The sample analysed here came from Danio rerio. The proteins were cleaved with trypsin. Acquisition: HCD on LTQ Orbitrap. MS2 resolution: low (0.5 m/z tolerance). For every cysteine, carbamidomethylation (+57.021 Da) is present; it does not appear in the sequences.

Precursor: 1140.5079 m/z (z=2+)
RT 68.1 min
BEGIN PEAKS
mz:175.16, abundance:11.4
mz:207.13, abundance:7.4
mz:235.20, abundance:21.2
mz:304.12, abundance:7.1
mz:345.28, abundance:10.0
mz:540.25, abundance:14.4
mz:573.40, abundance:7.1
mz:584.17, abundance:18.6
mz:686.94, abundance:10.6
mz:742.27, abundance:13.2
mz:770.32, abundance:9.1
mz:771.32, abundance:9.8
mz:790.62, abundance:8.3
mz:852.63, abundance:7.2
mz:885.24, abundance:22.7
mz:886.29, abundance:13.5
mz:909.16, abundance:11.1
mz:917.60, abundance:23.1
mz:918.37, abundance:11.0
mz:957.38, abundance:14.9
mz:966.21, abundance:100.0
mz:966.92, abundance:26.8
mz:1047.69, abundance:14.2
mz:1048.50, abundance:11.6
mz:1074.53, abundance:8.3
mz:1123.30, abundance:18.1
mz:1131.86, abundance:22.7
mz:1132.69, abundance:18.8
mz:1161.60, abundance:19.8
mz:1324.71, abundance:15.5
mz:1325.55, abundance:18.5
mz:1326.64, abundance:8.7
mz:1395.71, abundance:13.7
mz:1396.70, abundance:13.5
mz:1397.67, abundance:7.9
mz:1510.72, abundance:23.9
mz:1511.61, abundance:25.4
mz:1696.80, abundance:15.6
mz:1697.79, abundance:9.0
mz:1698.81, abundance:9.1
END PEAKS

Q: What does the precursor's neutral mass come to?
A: 2279.001 Da = 2 × (m/z − 1.00728).

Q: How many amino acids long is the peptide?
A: Residue count: 19.

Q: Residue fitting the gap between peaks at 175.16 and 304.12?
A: A gap of 128.96 fits glutamate (E), residue mass 129.04.

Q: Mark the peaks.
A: y16(2+) at 966.21 | y13 M+1 at 1511.61 | y13 at 1510.72 | y15(2+) at 917.60 | prec-H2O(2+) at 1131.86 | b7 at 885.24 | y10 at 1161.60 | b5 at 584.17 | y14 at 1696.80 | y11 at 1324.71 | y4 at 540.25 | y17(2+) at 1047.69 | y12 at 1395.71 | y12 M+1 at 1396.70 | b7 M+1 at 886.29 | a6 at 742.27 | y1 at 175.16 | b6 at 770.32 | y14 M+1 at 1697.79 | y9 at 1074.53 | y2 at 304.12

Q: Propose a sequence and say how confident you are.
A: GEYPHWDAYSGNLSYHVER (very strong)

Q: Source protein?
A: Crystallin, beta A1, like 1 (cryba1l1, A0A8M1N5I8), residues 84 to 102.